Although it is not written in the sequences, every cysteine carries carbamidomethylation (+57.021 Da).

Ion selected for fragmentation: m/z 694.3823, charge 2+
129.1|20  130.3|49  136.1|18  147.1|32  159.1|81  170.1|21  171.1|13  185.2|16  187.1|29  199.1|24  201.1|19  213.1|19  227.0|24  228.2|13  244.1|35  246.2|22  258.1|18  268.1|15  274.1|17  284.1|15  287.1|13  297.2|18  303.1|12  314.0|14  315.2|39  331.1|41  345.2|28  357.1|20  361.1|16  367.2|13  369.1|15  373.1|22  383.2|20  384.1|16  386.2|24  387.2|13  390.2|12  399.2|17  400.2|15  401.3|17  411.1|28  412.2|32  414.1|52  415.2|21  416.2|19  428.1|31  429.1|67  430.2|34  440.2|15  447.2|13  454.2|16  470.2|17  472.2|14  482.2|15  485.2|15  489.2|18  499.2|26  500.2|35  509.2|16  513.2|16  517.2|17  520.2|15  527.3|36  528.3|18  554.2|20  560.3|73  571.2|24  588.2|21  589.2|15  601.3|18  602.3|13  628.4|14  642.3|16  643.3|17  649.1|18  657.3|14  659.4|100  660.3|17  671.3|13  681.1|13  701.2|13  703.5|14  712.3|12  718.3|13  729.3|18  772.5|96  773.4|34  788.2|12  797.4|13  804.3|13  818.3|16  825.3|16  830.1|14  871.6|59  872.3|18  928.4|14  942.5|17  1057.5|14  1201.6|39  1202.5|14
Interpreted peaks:
147.1: y1 +K
246.2: y2 +V
345.2: y3 +V
560.3: y6 +GSA
659.4: y7 +V
772.5: y8 +I
871.6: y9 +V
942.5: y10 +A
1201.6: y13 +GSD
244.1: b2 +WG
331.1: b3 +S
517.2: b5 +DA
729.3: b7 +VI
129.1: y1-H2O
642.3: y7-NH3
428.1: b4-H2O
499.2: b5-H2O
303.1: a3
489.2: a5
588.2: a6
660.3: y7 13C
773.4: y8 13C
1202.5: y13 13C
Putative IDs:
1. WGSDAVIVGSAVVK | near certain
Formula: C63H102N16O19
Precursor error: -0.5 ppm
Matched intensity: 34%
Backbone bonds with an ion: 11 of 13
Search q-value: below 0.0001
Source protein: Tryptophan synthase alpha chain (trpA, Q10W95)
Measured neutral mass: 1386.750 Da
Residues the ladder does not order: G9-A11

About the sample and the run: Source organism: Trichodesmium erythraeum IMS101. The sample: strain: IMS101. The protease used was trypsin. Spectra were acquired on Orbitrap Fusion. MS2 resolution: low (0.5 m/z tolerance).